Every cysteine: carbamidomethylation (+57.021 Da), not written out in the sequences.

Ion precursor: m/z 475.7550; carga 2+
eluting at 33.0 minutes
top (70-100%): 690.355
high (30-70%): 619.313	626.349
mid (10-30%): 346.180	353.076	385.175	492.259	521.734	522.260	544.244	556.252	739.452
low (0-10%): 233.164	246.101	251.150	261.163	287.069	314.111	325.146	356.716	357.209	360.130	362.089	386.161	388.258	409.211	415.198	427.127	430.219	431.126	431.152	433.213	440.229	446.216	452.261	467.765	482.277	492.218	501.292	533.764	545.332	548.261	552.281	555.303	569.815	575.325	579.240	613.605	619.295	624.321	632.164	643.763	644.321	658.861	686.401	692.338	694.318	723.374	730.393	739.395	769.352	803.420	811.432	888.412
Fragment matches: [(522.26, "y4"), (619.31, "y5 +P"), (690.36, "y6 +A"), (803.42, "y7 +I"), (261.16, "b2 +FI"), (357.21, "y3-H2O"), (626.35, "y6-CH4SO"), (233.16, "a2")]
Peptide: FIAPM[Oxidation]LDK
Estimated probability: 99%
Mods: oxidation on M5
Precursor error: +1.2 ppm
Intensity explained: 34%
Bonds covered: 4 of 7
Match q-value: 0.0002
Taxon: Brucella abortus
Neutral mass: 949.495 Da

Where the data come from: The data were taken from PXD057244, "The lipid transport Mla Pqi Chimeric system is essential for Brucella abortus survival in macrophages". Species: Brucella abortus. The study characterises Mpc, a lipid transport complex with homology to the Mla and Pqi systems, in Brucella abortus, looking at its roles in envelope stress tolerance, macrophage survival and outer membrane vesicle lipid composition. This proteomics dataset is a Strep-tag pull-down of MpcA from a strain carrying chromosomal MpcA-StrepTag, used to identify its interaction partners. Sample details: material: cell lysate; extract: Strep-tag affinity pull-down of MpcA (MagStrep XT beads). The proteins were cleaved with trypsin. Instrument: timsTOF Pro.